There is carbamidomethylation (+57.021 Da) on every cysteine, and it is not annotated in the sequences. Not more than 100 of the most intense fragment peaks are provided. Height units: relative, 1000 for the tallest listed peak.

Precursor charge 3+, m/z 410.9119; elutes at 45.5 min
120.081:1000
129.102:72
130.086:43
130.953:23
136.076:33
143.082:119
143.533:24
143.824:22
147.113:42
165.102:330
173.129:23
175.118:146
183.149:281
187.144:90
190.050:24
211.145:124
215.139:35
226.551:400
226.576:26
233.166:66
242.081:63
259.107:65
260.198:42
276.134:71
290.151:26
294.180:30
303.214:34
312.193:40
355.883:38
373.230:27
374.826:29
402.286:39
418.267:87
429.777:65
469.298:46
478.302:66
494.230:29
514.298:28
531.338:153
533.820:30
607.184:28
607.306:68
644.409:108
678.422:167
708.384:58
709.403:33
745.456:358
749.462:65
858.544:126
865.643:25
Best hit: FQPLTLEVKR
Est. probability: 0.99
Mods: none
Share of listed intensity explained: 57%
Backbone bonds with an ion: 7 of 9
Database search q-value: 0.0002
Precursor neutral mass: 1229.714 Da
Order not fixed by the main ion series: F1-Q2, L6-E7
Assigned peaks: 120.081 (imm F), 175.118 (y1), 183.149 (internal PL-CO), 187.144 (internal LT-CO), 211.145 (internal PL), 215.139 (internal LT), 259.107 (b2-NH3), 276.134 (b2), 294.180 (internal PLT-H2O), 303.214 (y2), 312.193 (internal PLT), 373.230 (y6²⁺), 402.286 (y3), 429.777 (y7²⁺), 469.298 (y8-H2O²⁺), 478.302 (y8²⁺), 514.298 (y4-NH3), 533.820 (y9-NH3²⁺), 644.409 (y5), 745.456 (y6), 858.544 (y7)

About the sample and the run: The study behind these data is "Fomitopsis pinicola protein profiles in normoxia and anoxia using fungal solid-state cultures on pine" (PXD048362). Source species: Fomitopsis pinicola. enzyme=trypsin. Spectra were acquired on Orbitrap Exploris 480.